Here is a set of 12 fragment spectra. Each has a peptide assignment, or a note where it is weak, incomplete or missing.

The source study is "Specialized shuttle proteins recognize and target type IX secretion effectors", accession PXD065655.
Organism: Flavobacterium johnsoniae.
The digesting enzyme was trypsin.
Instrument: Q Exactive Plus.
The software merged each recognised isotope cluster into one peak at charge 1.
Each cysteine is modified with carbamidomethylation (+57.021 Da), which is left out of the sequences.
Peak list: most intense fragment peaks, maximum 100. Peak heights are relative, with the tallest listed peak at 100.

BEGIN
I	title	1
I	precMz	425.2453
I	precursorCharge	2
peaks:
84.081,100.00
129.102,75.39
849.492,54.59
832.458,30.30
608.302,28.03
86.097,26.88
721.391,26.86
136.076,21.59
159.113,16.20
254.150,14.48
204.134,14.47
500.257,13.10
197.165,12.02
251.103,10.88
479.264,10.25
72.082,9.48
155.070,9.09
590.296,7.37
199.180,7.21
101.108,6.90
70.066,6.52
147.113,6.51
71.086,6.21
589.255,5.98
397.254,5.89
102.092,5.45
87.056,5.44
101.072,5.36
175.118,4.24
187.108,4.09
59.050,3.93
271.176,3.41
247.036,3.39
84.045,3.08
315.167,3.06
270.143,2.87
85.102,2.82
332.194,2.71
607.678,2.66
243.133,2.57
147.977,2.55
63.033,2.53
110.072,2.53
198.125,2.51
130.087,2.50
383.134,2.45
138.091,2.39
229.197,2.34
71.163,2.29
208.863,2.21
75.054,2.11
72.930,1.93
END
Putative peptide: KIEFQGK (near certain)
Explained peaks: y1 (147.113); y2 (204.134); y3 (332.194); y4 (479.264); y5 (608.302); y6 (721.391); y1-H2O (129.102); y1-NH3 (130.087); y2-NH3 (187.108); y3-NH3 (315.167); y5-H2O (590.296); a1 (101.108); E-H2O immonium (84.045); K-NH3 immonium (84.081); L/I immonium (86.097); Q immonium (101.072)

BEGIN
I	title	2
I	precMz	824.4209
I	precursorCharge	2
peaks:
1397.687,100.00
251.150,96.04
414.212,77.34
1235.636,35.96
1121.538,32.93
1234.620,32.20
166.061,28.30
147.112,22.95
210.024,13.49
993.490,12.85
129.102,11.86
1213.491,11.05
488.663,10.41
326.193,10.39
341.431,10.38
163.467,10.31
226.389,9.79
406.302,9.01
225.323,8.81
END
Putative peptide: LHYIQTDTTATLDR (very likely)
Explained peaks: y9 (993.490); y10 (1121.538); y11 (1234.620); y12 (1397.687); b2 (251.150); b3 (414.212)

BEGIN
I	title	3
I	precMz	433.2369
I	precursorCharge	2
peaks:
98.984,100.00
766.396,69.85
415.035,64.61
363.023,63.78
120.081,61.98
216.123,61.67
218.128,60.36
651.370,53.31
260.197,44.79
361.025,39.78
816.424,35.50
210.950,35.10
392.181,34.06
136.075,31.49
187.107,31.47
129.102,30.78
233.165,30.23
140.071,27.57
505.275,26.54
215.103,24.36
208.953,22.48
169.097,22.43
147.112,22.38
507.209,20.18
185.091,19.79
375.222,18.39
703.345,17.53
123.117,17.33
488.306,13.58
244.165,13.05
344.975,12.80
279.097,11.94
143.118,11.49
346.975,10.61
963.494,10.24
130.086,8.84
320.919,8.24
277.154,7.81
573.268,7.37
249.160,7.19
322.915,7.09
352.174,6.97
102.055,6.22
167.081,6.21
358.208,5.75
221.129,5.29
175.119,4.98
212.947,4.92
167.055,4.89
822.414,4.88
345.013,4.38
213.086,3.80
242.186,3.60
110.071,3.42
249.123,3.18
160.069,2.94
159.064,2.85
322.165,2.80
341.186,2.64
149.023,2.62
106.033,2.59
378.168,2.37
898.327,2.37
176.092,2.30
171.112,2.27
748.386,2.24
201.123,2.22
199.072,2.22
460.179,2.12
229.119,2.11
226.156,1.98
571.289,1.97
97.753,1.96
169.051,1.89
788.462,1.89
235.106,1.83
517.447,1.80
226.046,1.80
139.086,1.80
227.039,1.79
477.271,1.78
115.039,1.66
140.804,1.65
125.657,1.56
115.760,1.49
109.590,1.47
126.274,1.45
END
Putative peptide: VDYIDLK (toss-up) / VDYIDIK (toss-up)
I/L variants: identical fragment masses.
Explained peaks (top candidate): y1 (147.112); y2 (260.197); y3 (375.222); y4 (488.306); y5 (651.370); y6 (766.396); b2 (215.103); b3 (378.168); y1-H2O (129.102); y1-NH3 (130.086); y2-H2O (242.186); y6-H2O (748.386); a2 (187.107); internal DYI (392.181); internal DYID (507.209); Y immonium (136.075)

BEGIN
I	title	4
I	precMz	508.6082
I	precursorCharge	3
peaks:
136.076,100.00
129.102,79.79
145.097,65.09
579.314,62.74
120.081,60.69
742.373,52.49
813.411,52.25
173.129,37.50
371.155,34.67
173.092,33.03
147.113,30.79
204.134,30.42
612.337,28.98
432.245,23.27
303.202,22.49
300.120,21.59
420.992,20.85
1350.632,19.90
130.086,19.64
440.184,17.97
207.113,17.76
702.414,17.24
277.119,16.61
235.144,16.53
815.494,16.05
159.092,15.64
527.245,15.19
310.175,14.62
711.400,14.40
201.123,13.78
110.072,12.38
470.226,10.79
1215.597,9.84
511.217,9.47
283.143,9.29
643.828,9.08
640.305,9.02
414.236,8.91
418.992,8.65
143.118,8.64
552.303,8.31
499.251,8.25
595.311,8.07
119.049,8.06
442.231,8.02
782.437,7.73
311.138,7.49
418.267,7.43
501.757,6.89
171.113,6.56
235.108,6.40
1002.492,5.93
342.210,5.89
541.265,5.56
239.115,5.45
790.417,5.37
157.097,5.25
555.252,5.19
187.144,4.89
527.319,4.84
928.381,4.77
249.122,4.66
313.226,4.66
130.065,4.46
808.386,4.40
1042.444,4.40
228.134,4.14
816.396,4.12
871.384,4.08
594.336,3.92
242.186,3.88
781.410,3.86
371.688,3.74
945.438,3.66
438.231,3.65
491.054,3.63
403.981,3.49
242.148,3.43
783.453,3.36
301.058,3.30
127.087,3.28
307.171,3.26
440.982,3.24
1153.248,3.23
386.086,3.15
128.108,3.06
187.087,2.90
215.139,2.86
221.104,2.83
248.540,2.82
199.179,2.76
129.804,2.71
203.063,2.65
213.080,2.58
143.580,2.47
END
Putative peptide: LKPSDAVAYFEVGK (near certain)
Explained peaks: y1 (147.113); y2 (204.134); y3 (303.202); y4 (432.245); y5 (579.314); y6 (742.373); y6²⁺ (371.688); y7 (813.411); b2 (242.186); b6 (612.337); b7 (711.400); b8 (782.437); y1-H2O (129.102); y1-NH3 (130.086); y4-H2O (414.236); y10-NH3²⁺ (541.265); b6-NH3 (595.311); internal AV-CO (143.118); internal VG (157.097); internal AV (171.113); internal AY-CO (207.113); internal AY (235.108); internal AVA (242.148); internal FE-CO (249.122); internal FE (277.119); internal YF-CO (283.143); internal PSD (300.120); internal YF (311.138); internal PSDA (371.155); internal YFE (440.184); internal PSDAV (470.226); internal AYFE (511.217); F immonium (120.081); Y immonium (136.076)

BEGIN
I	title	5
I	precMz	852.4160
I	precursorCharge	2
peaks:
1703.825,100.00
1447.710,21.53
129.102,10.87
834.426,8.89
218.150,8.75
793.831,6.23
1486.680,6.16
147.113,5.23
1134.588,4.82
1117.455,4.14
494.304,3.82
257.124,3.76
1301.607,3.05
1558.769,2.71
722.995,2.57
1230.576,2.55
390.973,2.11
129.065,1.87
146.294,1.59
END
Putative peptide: AGQPTDERPEEYLAK (very likely)
Explained peaks: y1 (147.113); y2 (218.150); y4 (494.304); y9 (1134.588); y12 (1447.710); b2 (129.065); b3 (257.124); b13 (1486.680); y1-H2O (129.102); precursor (1703.825)

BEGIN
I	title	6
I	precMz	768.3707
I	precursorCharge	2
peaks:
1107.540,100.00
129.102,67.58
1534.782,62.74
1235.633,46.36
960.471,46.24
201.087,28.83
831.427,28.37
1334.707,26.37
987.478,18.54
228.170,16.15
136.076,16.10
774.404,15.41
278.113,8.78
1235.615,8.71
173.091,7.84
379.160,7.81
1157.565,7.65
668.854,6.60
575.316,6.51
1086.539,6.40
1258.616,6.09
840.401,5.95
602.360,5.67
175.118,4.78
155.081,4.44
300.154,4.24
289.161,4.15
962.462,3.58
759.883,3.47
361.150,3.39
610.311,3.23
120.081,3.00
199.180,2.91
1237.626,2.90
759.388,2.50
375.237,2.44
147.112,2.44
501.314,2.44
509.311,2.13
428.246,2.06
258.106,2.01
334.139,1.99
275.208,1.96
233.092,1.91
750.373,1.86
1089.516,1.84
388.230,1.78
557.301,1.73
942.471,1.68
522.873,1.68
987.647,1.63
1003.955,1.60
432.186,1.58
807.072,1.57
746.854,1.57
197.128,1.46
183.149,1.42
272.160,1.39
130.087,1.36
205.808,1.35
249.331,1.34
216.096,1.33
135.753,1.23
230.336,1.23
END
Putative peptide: YNTAVFSDEYAKK (very likely)
Explained peaks: y1 (147.112); y2 (275.208); y4 (509.311); y7 (840.401); y8 (987.478); y9 (1086.539); y10 (1157.565); y11 (1258.616); b2 (278.113); b3 (379.160); y1-H2O (129.102); y1-NH3 (130.087); b3-H2O (361.150); b4-H2O (432.186); F immonium (120.081); Y immonium (136.076)

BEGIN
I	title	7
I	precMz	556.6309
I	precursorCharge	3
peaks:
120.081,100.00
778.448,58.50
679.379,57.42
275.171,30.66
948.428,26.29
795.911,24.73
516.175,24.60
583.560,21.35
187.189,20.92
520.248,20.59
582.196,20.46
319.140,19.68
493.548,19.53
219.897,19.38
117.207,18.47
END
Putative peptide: FGNVFDPIVFGSIQK (very likely)
Explained peaks: y2 (275.171); y6 (679.379); y7 (778.448); b3 (319.140); F immonium (120.081)

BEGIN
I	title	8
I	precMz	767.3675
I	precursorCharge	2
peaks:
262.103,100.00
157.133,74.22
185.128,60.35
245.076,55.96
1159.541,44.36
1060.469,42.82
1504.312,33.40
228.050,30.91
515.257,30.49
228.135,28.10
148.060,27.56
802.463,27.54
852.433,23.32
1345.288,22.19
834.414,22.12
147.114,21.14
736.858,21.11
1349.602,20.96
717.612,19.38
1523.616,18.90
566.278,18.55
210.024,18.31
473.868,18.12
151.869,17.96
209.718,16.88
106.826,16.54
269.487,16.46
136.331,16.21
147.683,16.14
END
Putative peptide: IASEETKEGDVINE (very likely)
Explained peaks: y1 (148.060); y2 (262.103); y12 (1349.602); b2 (185.128); b10 (1060.469); b11 (1159.541); y2-NH3 (245.076); a2 (157.133); internal IN (228.135)

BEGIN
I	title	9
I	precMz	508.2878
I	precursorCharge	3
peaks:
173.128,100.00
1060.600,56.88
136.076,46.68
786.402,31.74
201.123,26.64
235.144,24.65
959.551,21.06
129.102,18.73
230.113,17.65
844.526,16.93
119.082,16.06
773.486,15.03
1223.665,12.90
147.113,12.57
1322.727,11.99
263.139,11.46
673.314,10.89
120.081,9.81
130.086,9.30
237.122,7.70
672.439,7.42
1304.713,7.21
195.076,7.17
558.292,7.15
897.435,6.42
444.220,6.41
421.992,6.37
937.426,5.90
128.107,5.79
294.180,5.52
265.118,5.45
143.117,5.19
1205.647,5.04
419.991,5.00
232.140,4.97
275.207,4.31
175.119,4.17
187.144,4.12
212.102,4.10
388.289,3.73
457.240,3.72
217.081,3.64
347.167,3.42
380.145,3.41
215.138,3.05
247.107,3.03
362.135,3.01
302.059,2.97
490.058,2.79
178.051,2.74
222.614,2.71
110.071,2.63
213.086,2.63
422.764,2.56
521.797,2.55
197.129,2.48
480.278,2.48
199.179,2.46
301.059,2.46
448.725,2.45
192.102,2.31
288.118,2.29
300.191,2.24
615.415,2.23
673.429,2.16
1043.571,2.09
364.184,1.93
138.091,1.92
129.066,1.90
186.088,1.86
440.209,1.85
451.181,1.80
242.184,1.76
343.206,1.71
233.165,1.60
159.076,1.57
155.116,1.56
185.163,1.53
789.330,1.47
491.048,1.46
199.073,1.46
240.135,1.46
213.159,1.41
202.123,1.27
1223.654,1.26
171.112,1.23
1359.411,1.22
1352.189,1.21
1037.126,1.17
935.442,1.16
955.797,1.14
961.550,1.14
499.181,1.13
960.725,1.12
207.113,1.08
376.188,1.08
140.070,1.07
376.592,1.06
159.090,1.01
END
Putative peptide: SIVYTDATGNILKK (near certain)
Explained peaks: y1 (147.113); y2 (275.207); y3 (388.289); y5 (615.415); y6 (672.439); y7 (773.486); y8 (844.526); y8²⁺ (422.764); y9 (959.551); y9²⁺ (480.278); y10 (1060.600); y11 (1223.665); y12 (1322.727); b2 (201.123); b3 (300.191); y1-H2O (129.102); y1-NH3 (130.086); y10-NH3 (1043.571); y10-H2O²⁺ (521.797); y11-H2O (1205.647); y12-H2O (1304.713); a2 (173.128); internal TG (159.076); internal IV-CO (185.163); internal TD-H2O (199.073); internal ATG-H2O (212.102); internal IV (213.159); internal TD (217.081); internal ATG (230.113); internal VY-CO (235.144); internal YT-CO (237.122); internal LK (242.184); internal YT-H2O (247.107); internal VY (263.139); internal YT (265.118); internal TDA (288.118); internal YTD-H2O (362.135); internal VYT (364.184); internal YTD (380.145); internal YTDA (451.181); Y immonium (136.076)

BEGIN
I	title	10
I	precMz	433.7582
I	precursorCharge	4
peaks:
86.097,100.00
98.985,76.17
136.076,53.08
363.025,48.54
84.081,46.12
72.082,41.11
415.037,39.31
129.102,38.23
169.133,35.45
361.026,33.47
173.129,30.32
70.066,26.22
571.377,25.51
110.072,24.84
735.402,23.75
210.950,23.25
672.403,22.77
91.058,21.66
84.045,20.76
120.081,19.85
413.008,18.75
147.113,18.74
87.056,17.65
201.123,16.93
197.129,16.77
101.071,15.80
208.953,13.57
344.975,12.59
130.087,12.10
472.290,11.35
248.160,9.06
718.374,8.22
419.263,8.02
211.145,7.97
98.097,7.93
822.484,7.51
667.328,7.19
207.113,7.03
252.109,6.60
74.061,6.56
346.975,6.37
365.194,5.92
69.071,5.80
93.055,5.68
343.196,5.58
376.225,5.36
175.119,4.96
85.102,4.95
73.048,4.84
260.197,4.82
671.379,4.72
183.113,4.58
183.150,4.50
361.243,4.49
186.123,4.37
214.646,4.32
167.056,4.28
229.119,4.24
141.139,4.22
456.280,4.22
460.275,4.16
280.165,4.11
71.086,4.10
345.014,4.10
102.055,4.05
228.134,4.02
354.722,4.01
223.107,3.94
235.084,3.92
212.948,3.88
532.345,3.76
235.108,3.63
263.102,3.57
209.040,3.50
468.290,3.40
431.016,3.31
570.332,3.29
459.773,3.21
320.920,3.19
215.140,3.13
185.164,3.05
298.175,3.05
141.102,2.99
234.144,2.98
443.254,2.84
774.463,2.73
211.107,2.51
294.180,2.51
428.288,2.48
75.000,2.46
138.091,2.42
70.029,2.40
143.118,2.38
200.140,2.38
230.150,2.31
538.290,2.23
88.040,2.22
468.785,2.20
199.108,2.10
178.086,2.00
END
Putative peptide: KVDINQVLNHPIITK (near certain)
Explained peaks: y1 (147.113); y1²⁺ (74.061); y2 (248.160); y3 (361.243); y5 (571.377); y6²⁺ (354.722); y7 (822.484); y8²⁺ (468.290); b3 (343.196); b4 (456.280); b5 (570.332); y1-H2O (129.102); y1-NH3 (130.087); y2-H2O (230.150); y8-NH3²⁺ (459.773); b2-NH3 (211.145); a4 (428.288); internal LNH (365.194); P immonium (70.066); V immonium (72.082); Q-NH3 immonium (84.045); K-NH3 immonium (84.081); L/I immonium (86.097); N immonium (87.056); D immonium (88.040); Q immonium (101.071); H immonium (110.072)

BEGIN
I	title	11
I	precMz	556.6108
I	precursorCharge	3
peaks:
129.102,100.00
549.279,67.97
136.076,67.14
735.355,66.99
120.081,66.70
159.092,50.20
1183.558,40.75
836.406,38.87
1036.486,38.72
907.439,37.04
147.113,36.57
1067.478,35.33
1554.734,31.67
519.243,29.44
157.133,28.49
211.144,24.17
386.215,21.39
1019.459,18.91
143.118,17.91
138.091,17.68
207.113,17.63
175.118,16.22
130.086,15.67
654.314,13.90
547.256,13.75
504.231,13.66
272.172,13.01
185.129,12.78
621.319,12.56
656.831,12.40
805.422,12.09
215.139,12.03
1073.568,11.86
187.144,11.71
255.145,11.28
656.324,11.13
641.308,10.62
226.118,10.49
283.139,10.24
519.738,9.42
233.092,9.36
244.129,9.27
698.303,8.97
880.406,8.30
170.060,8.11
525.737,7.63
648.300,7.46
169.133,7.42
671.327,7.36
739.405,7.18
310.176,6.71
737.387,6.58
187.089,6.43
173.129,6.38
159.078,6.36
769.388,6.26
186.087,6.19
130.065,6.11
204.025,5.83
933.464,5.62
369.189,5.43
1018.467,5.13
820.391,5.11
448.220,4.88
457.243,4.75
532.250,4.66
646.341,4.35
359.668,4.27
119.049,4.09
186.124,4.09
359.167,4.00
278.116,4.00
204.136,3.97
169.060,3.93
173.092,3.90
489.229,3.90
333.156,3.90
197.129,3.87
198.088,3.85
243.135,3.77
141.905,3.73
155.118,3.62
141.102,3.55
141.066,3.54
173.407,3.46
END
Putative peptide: IAGDKFEATWYNPR (near certain)
Explained peaks: y1 (175.118); y2 (272.172); y3 (386.215); y4 (549.279); y5 (735.355); y6 (836.406); y7 (907.439); y8 (1036.486); y9 (1183.558); y10²⁺ (656.324); y13 (1554.734); b2 (185.129); b9 (933.464); y2-NH3 (255.145); y3-NH3 (369.189); y4-NH3 (532.250); y5-NH3²⁺ (359.668); y8-H2O (1018.467); y8-NH3 (1019.459); a2 (157.133); internal AT (173.092); internal DK (244.129); internal YN (278.116); internal GDKF (448.220); F immonium (120.081); Y immonium (136.076); W immonium (159.092); y10²⁺+i (656.831)

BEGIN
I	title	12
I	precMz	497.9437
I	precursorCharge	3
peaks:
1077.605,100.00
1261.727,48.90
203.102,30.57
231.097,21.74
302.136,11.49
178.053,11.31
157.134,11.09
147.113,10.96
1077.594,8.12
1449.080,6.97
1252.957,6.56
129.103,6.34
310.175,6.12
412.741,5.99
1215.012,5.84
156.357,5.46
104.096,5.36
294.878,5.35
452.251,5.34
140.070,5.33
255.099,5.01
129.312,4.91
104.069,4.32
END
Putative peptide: TEAIPSKRGEIYK (very likely)
Explained peaks: y1 (147.113); y2 (310.175); y9 (1077.605); y11 (1261.727); b2 (231.097); b3 (302.136); y1-H2O (129.103); a2 (203.102)